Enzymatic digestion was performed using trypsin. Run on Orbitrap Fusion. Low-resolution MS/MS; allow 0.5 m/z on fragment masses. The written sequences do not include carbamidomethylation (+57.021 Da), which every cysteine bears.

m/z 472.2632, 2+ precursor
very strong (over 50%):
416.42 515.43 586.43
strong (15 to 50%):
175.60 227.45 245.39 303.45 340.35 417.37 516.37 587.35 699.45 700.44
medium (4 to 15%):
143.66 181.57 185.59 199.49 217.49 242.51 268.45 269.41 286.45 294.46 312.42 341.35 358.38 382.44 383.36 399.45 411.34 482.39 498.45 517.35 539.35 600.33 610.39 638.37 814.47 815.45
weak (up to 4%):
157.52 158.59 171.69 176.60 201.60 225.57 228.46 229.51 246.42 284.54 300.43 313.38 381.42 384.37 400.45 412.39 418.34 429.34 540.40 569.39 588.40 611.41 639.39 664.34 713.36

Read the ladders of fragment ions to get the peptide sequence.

The precursor m/z of 472.2632 at charge 2+ translates to a neutral mass of 942.512 Da.

For the y series, read from the C-terminus and start from water plus a proton (19.018):
y2 303.45: +284.43 = possibly F + H, or H + M(+15.99), or K/Q + R
y3 416.42: +112.97 = L/I
y4 515.43: +99.01 = V
y5 586.43: +71.00 = A
y6 699.45: +113.02 = L/I
y7 814.47: +115.02 = D
MH+ exceeds the last y ion by 129.05, corresponding to E

b ions: N-terminus first, starting mass one proton (1.007):
b2 245.39: +244.38 = possibly D + E, or F + P, or L/I + M, or M(+15.99) + P
b3 358.38: +112.99 = L/I
b4 429.34: +70.96 = A

Sequence with mass gaps: EDLAVL[284.43]. Leu and Ile weigh the same, so both are written L.

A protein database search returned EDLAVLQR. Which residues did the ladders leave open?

284.43: QR, 284.160 by calculation
The whole peptide comes to 942.513 Da, against 942.512 measured.

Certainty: almost certain
Interpreted peaks: 245.39 b2, 303.45 y2, 340.35 b3-H2O, 358.38 b3, 411.34 b4-H2O, 412.39 b4-H2O iso1, 416.42 y3, 417.37 y3 iso1, 429.34 b4, 498.45 y4-NH3, 515.43 y4, 516.37 y4 iso1, 586.43 y5, 587.35 y5 iso1, 699.45 y6, 700.44 y6 iso1, 814.47 y7, 815.45 y7 iso1